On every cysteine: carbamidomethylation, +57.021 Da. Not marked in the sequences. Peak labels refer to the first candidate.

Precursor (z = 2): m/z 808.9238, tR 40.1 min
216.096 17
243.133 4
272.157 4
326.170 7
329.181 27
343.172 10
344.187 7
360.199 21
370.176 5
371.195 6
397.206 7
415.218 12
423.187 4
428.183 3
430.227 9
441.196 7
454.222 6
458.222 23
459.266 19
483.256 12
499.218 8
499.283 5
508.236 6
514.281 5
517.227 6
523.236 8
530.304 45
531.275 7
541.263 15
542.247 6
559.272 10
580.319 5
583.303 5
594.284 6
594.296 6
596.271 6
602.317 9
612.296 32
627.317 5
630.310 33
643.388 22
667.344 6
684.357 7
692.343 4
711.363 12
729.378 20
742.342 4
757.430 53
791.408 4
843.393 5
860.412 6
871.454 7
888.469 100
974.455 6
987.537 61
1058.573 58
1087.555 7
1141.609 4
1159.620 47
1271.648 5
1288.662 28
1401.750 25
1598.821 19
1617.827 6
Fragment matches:
m/z 360.199: y3
m/z 459.266: y4
m/z 530.304: y5
m/z 643.388: y6
m/z 757.430: y7
m/z 888.469: y8
m/z 987.537: y9
m/z 1058.573: y10
m/z 1159.620: y11
m/z 580.319: y11²⁺
m/z 1288.662: y12
m/z 1401.750: y13
m/z 216.096: b2
m/z 329.181: b3
m/z 458.222: b4
m/z 559.272: b5
m/z 630.310: b6
m/z 729.378: b7
m/z 860.412: b8
m/z 974.455: b9
m/z 1087.555: b10
m/z 343.172: y3-NH3
m/z 871.454: y8-NH3
m/z 1141.609: y11-H2O
m/z 1271.648: y12-NH3
m/z 441.196: b4-NH3
m/z 541.263: b5-H2O
m/z 542.247: b5-NH3
m/z 612.296: b6-H2O
m/z 711.363: b7-H2O
m/z 843.393: b8-NH3
m/z 430.227: a4
m/z 531.275: a5
m/z 243.133: internal LE
m/z 272.157: internal TAV
m/z 415.218: internal LETA
Leading candidate: SQLETAVMNLAVNAR
Match confidence: 99%
Alternatives: n/a
PTMs: none
Chemical formula: C67H117N21O23S
Monoisotopic mass: 1615.8352 Da
Precursor error: -1.3 ppm
Share of listed intensity explained: 81%
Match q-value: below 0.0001
Species: Caulobacter vibrioides

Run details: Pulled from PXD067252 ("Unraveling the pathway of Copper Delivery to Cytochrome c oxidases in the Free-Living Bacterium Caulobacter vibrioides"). Species of origin: Caulobacter vibrioides NA1000. Sample conditions: strain: NA1000; material: whole cells. The proteins were cleaved with trypsin. Mass spectrometer: timsTOF Pro.